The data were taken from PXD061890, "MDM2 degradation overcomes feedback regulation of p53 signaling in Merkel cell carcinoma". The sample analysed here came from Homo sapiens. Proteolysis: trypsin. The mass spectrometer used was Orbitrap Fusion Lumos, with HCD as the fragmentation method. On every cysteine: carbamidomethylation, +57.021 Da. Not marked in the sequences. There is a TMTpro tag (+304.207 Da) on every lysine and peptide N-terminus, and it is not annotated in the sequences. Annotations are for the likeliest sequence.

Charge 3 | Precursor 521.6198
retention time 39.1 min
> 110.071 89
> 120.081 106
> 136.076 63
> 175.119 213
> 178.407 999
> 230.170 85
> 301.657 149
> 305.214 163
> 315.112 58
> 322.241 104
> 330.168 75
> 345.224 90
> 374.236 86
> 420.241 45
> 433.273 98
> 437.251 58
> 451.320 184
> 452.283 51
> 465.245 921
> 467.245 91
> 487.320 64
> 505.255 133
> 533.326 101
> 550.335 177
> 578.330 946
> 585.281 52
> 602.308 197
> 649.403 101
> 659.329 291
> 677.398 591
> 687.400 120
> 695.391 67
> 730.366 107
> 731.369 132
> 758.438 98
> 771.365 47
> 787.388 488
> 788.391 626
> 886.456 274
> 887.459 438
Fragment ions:
mz,ion
175.119,y1 +R
345.224,y3 +GL
505.255,y4 +C
602.308,y5 +P
301.657,y5++
659.329,y6 +G
330.168,y6++
730.366,y7 +A
787.388,y8 +G
886.456,y9 +V
465.245,b1 +C
578.330,b2 +L
677.398,b3 +V
585.281,y5-NH3
437.251,a1
550.335,a2
649.403,a3
315.112,internal GPC
305.214,intact tag
Best hit: CLVVGAGPCGLR (99%)
PTMs: only the fixed ones
Formula: C60[13C]7H116N18[15N]2O18S2
Intensity explained: 58%
Bonds covered: 10 of 11
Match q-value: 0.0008
Organism: Homo sapiens
Measured neutral mass: 1561.838 Da
Stretches of unproven order: G10-L11